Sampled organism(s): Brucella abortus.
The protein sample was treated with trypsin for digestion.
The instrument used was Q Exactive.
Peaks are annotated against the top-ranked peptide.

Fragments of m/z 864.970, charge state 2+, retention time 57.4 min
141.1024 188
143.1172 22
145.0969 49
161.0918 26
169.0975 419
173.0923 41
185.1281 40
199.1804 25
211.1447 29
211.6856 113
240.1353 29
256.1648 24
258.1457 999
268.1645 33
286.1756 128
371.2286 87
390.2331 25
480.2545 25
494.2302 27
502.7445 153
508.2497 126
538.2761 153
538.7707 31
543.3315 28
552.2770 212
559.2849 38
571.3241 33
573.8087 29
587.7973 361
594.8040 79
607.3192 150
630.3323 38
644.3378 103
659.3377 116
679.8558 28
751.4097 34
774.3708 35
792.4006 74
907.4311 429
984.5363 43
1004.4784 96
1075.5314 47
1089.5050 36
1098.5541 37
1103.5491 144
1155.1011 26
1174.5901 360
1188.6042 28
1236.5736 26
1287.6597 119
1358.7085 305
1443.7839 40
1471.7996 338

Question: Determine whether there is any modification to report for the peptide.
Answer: No reportable modification.

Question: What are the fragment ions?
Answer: int PA-CO 141.1024, a2 143.1172, y2 161.0918, int PA 169.0975, int AL 185.1281, int LP 211.1447, y3-H2O 240.1353, int ALA 256.1648, y3 258.1457, int PVA 268.1645, y4 371.2286, a5 480.2545, b10-NH3^2+ 494.2302, b10^2+ 502.7445, b5 508.2497, b11^2+ 552.2770, b12^2+ 587.7973, b6 607.3192, b13^2+ 644.3378, b14^2+ 679.8558, b8 792.4006, b9 907.4311, b10 1004.4784, b11 1103.5491, b12 1174.5901, b13 1287.6597, b14 1358.7085, b15 1471.7996

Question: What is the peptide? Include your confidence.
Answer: AVAEHVGQDPVALALPAA, 99%

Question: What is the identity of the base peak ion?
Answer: Peak at m/z 258.1457, assigned y3: the last 3 residues (PAA), charge 1+.

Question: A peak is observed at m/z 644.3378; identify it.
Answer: The ion observed at m/z 644.3378 is b13^2+. It represents the first 13 residues (AVAEHVGQDPVAL), charge 2+.

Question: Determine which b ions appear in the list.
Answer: b5, b6, b8, b9, b10, b11, b12, b13, b14 and b15.

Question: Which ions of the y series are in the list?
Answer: y2, y3 and y4.